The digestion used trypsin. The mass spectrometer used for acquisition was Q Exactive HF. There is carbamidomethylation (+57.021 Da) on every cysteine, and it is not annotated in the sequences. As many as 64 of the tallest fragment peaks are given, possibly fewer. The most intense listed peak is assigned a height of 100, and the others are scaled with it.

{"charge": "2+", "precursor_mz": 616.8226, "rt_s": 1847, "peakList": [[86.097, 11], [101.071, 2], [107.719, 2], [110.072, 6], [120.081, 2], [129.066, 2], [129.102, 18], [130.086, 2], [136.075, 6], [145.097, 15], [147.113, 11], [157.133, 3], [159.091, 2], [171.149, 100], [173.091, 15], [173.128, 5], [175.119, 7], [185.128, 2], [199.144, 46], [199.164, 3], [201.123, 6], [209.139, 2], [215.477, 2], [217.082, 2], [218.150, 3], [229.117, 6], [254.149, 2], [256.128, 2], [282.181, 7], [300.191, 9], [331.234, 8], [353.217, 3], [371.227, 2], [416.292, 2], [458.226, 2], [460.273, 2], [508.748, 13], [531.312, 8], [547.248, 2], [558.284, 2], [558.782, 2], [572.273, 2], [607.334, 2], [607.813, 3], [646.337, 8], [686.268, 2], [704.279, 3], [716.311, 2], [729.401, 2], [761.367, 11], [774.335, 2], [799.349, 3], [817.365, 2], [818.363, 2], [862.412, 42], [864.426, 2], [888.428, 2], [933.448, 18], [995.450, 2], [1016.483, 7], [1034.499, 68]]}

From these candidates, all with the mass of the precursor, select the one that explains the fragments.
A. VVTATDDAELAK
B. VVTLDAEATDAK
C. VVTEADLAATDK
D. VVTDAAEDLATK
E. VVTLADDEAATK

A (VVTATDDAELAK).

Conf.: firm
Ion assignments: a2 (171.149) | y10 (1034.499) | b2 (199.144) | y8 (862.412) | y1-H2O (129.102) | y9 (933.448) | int. TA (173.091) | int. TA-CO (145.097) | y10-H2O 2+ (508.748) | y7 (761.367) | y1 (147.113) | imm(L/I) (86.097) | b3 (300.191) | y6 (646.337) | y5 (531.312) | y3 (331.234) | b3-H2O (282.181) | y10-H2O (1016.483) | y2-NH3 (201.123) | y2 (218.150) | b4-H2O (353.217) | p-H2O 2+ (607.813) | int. LA-CO (157.133) | y1-NH3 (130.086) | int. LA (185.128) | int. TD (217.082) | y11-H2O 2+ M+1 (558.782) | b4 (371.227) | y9-H2O 2+ (458.226) | y11-H2O 2+ (558.284) | y4 (460.273)